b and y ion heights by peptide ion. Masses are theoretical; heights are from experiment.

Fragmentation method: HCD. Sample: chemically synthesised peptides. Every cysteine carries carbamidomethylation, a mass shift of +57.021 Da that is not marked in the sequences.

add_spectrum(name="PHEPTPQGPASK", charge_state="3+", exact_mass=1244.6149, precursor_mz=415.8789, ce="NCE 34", x=[147.113,201.621,230.132,231.111,234.145,235.119,305.182,330.161,342.687,364.162,402.235,459.256,461.214,550.262,562.262,587.315,684.367], int=[15.8,8.8,3.3,22.6,25.1,100.0,6.4,5.1,42.5,62.5,25.5,76.7,8.9,3.3,31.1,16.6,36.4], ann=["y1","y4++","y5++","b4++","y2","b2","y3","b6++","y7++","b3","y4","y5","b4","b11++","b5","y6","y7"])

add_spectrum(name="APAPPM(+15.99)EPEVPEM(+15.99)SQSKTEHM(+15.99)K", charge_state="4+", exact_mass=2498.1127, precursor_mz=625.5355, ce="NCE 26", x=[147.113,169.097,240.134,294.148,337.187,431.207,434.240,488.887,521.910,581.275,597.275,619.779,661.297,684.300,710.318,732.827,754.003,777.682,782.361,789.392,810.032,846.882,895.408,936.413,959.930,1035.482,1081.974,1166.019], int=[0.9,1.9,2.6,1.2,1.6,1.0,1.8,52.6,4.5,4.1,9.1,4.2,0.9,3.7,15.4,100.0,3.7,1.2,7.4,1.4,0.7,1.5,8.3,39.8,1.3,15.8,0.6,0.6], ann=["y1","b2","b3","y2","b4","y3","b5","y12+++","y13+++","b6","y15+++","y10++","y5","y11++","b7","y12++","y19+++","y20+++","y13++","y6","y21+++","y14++","y15++","b9","y16++","b10","y18++","y20++"])

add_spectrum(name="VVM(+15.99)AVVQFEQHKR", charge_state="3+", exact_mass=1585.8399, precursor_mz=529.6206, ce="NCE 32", x=[175.119,199.144,303.214,346.180,417.217,422.725,440.273,486.754,516.285,536.288,568.331,585.823,621.341,694.859,697.374,744.393,844.442,972.501,1071.569,1170.638,1241.675], int=[26.0,38.3,8.8,18.5,13.0,4.2,8.9,13.3,4.0,48.5,10.5,34.1,70.9,100.0,16.6,12.8,32.7,37.6,36.6,6.7,5.0], ann=["y1","b2","y2","b3","b4","y6++","y3","y7++","b5","y8++","y4","y9++","y10++","y11++","y5","y12++","y6","y7","y8","y9","y10"])

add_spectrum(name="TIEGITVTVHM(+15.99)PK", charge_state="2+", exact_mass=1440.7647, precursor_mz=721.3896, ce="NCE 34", x=[147.113,215.139,244.166,344.182,391.201,401.203,464.750,528.260,549.802,627.328,728.376,827.444,928.492,1098.598,1227.640], int=[22.1,100.0,26.2,5.8,43.6,44.3,4.9,41.1,6.9,17.4,36.1,22.8,51.0,14.2,23.0], ann=["y1","b2","y2","b3","y3","b4","y8++","y4","y10++","y5","y6","y7","y8","y10","y11"])